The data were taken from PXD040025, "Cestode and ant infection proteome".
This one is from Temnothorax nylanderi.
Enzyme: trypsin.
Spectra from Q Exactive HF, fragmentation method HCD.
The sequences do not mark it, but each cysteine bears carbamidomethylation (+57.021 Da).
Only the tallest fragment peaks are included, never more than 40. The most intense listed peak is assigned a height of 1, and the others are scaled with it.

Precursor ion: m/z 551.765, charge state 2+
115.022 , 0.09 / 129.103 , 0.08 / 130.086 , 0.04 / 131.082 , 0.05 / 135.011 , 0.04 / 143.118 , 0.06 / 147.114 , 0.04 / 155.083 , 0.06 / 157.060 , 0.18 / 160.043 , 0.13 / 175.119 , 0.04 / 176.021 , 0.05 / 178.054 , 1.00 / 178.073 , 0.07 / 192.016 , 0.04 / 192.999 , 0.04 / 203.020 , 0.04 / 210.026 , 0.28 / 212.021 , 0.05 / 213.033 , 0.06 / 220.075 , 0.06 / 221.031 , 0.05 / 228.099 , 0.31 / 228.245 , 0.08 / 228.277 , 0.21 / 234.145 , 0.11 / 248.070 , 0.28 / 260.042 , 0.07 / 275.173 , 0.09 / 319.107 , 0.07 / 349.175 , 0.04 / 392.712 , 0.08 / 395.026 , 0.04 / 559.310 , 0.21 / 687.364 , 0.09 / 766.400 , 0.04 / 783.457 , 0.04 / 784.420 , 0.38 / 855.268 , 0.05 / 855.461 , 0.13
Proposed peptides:
- SCAPGAPLN(deam)SK | 98%
Mods: deamidation on N9
Molecular formula: C45H75N13O17S
Monoisotopic mass: 1101.5125 Da
Cleavages seen: 7 of 10
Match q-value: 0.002
Order not fixed by the main ion series: S1-C2, G5-A6, P7-L8
Annotation:
mz,ion
129.103,y1-H2O
130.086,y1-NH3
147.114,y1
220.075,a2
234.145,y2
248.070,b2
319.107,b3
349.175,y3
392.712,y8++
559.310,y5
687.364,y7
766.400,y8-H2O
784.420,y8
855.461,y9